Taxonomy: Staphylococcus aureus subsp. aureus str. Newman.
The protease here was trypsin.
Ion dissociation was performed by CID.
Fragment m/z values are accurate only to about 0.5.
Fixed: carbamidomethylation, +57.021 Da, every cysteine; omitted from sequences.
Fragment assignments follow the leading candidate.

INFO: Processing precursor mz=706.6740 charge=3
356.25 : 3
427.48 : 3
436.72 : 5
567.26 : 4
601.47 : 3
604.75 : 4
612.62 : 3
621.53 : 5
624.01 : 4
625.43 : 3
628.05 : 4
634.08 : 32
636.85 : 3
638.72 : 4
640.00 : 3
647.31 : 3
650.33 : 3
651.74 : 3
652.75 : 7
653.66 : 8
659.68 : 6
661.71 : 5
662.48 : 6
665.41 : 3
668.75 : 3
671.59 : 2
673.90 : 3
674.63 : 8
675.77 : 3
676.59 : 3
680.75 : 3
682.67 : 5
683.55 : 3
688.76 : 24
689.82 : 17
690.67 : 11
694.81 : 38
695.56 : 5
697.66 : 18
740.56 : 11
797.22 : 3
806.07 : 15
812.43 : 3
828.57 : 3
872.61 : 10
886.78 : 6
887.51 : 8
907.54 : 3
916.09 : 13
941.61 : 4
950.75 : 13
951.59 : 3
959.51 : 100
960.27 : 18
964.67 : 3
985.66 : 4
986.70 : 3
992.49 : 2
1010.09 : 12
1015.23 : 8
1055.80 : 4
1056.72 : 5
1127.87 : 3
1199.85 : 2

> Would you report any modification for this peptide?
Yes. Mods: a heavy SILAC label on K19.

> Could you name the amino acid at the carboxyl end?
Lysine, written K.

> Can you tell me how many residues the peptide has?
It has 19 residues.

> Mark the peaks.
{"872.61": "y7", "740.56": "y13++", "806.07": "y14++ +M", "887.51": "y15++ +Y", "916.09": "y16++ +G", "959.51": "y17++ +S", "1010.09": "y18++ +T", "634.08": "y17-H2O+++", "950.75": "y17-H2O++ or y17-NH3++"}

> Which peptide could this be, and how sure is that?
VTSGYMGGHIENPTYEQVK(+8) (99%)

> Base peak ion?
Ion y17++ is the peak at m/z 959.51: the last 17 residues (SGYMGGHIENPTYEQVK), charge 2+.